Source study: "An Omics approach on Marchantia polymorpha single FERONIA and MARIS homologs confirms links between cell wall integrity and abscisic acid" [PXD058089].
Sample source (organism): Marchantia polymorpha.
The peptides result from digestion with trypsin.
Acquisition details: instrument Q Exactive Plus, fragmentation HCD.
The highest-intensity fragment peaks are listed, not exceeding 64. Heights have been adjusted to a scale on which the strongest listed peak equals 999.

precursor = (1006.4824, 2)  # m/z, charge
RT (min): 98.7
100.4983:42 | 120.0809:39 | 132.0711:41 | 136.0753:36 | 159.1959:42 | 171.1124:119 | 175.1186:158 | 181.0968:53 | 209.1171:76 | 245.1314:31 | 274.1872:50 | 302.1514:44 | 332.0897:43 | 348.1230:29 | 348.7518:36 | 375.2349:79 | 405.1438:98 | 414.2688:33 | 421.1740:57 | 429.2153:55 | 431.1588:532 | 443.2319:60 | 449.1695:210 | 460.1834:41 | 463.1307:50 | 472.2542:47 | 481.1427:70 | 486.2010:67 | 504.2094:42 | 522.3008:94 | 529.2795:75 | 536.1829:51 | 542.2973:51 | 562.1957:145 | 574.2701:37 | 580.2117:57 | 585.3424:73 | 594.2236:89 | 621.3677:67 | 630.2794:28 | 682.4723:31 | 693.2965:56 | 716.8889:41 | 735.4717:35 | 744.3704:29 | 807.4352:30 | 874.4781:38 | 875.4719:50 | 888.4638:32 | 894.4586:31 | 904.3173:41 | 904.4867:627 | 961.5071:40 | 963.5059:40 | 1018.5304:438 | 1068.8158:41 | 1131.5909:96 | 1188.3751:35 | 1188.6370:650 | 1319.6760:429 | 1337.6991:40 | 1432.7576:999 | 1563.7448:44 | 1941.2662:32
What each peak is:
120.0809 immonium F
171.1124 internal GL
175.1186 y1
245.1314 internal ML
274.1872 y2
302.1514 internal LMG
348.1230 b3
375.2349 y3
421.1740 a4
431.1588 b4-H2O
443.2319 internal PTML
449.1695 b4
481.1427 internal C[Trioxidation]PTM
522.3008 y4
562.1957 b5-H2O
574.2701 internal PTMLM
580.2117 b5
621.3677 y5
693.2965 b6
716.8889 y13(2+)
807.4352 y7
904.4867 y8
1018.5304 y9
1188.6370 y11
1319.6760 y12
1432.7576 y13
Peptide candidates: {"VC[Trioxidation]PTMLMGLNPGEVFTVR": "85%"}
Theoretical neutral mass: 2010.9577 Da
Precursor neutral mass: 2010.950 Da
Order not fixed by the main ion series: V1-P3, G8-L9, G12-E13